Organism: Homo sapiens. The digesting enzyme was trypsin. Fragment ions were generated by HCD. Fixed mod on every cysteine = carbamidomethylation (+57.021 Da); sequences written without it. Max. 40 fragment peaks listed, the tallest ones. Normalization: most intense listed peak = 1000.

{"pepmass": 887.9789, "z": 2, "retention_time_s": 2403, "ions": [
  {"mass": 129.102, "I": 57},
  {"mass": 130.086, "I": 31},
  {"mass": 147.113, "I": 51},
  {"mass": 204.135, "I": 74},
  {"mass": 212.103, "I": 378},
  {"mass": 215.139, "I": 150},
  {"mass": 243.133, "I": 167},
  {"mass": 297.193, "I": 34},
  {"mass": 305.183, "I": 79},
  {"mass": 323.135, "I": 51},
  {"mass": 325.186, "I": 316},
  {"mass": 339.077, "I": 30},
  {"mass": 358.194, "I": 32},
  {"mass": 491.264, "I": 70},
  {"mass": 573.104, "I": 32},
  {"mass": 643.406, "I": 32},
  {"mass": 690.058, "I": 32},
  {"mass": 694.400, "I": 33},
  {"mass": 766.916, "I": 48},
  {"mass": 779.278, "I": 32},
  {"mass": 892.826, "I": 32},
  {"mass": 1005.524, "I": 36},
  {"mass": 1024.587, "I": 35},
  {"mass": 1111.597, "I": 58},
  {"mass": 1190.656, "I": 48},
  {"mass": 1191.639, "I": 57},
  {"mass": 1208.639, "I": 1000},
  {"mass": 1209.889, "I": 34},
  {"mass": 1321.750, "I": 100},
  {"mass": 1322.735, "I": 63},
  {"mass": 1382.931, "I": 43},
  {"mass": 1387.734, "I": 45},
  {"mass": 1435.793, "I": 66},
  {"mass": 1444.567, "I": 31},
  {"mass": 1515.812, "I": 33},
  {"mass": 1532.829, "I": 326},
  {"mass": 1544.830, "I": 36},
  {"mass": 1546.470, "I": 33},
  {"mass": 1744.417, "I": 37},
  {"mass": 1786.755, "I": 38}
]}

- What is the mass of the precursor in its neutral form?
  Mass (neutral) 1773.943 Da, computed as (m/z − 1.00728) × 2.

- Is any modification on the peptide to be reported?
  None.

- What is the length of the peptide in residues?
  The peptide has 15 residues.

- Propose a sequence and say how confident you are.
  IEPNLPSYRITWTGK 99%

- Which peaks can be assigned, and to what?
  y(1)-H2O (129.102), y(1)-NH3 (130.086), y(1) (147.113), y(2) (204.135), PN internal (212.103), a(2) (215.139), b(2) (243.133), y(3) (305.183), PNL internal (325.186), y(4) (491.264), y(13)^2 (766.916), y(9) (1111.597), y(10)-NH3 (1191.639), y(10) (1208.639), y(11) (1321.750), y(12) (1435.793), y(13)-NH3 (1515.812), y(13) (1532.829)

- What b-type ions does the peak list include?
  b2.

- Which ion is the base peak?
  m/z 1208.639: y(10), the last 10 residues (PSYRITWTGK), charge 1+.

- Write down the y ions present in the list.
  y1, y2, y3, y4, y9, y10, y11, y12 and y13.